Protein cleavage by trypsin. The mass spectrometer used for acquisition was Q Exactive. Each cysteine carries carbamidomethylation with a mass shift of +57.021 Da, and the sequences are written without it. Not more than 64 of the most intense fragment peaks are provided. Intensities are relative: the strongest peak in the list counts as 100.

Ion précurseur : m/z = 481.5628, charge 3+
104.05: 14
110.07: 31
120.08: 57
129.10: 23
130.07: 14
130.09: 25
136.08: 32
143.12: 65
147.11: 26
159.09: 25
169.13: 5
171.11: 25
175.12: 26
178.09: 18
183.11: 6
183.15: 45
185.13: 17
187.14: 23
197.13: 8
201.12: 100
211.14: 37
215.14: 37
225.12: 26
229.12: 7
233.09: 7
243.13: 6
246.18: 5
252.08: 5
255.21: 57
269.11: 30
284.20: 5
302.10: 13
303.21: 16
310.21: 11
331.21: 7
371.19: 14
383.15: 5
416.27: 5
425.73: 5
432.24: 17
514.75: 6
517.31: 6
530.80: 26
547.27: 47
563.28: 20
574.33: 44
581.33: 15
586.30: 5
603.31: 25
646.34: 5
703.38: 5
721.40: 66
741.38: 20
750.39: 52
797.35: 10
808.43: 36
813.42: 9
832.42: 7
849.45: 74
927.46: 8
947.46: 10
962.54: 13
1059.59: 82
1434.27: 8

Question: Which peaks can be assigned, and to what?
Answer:
147.11	y1 +K
246.18	y2 +V
432.24	y4 +EG
547.27	y5 +D
646.34	y6 +V
832.42	y7 +W
229.12	b2 +DL
129.10	y1-H2O
130.09	y1-NH3
201.12	a2
302.10	internal-DEG
383.15	internal-MHN
104.05	M immonium
110.07	H immonium
159.09	W immonium

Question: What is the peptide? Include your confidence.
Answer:
- DLMHNWVDEGVK (prob. 99%)
Probable co-eluting peptide: GLITPIVFNADRK (3+, m/z 481.95): b2 171.11, b3 284.20, y6 750.39, y7 849.45, y8 962.54, y9 1059.59